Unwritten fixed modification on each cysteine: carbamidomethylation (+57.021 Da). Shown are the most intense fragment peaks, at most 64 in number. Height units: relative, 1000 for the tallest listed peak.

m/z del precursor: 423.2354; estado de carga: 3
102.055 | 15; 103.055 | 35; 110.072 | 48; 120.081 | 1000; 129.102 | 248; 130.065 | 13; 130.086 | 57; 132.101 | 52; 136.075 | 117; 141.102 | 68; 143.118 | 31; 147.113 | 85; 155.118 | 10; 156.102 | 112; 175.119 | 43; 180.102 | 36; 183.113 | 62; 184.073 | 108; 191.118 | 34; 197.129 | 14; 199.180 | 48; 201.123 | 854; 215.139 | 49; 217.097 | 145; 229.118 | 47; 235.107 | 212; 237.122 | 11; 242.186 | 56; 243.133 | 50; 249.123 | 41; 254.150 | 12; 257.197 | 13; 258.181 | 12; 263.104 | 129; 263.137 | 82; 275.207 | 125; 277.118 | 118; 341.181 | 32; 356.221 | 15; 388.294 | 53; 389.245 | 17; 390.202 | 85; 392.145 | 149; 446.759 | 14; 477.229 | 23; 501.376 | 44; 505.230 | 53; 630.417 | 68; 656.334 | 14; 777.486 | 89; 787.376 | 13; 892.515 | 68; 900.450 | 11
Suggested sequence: unidentified

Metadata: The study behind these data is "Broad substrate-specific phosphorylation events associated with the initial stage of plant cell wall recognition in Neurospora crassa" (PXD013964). Sample species: Neurospora crassa. Experimental condition: strain: FGSC 2489; genotype: wild type; medium: Vogel's salts, pre-grown on 2% sucrose; treatment: glucomannodextrins; dose: 2 mM; time: 2 minute. Peptides were produced with trypsin as the protease. Measurements were performed with Q Exactive as the instrument.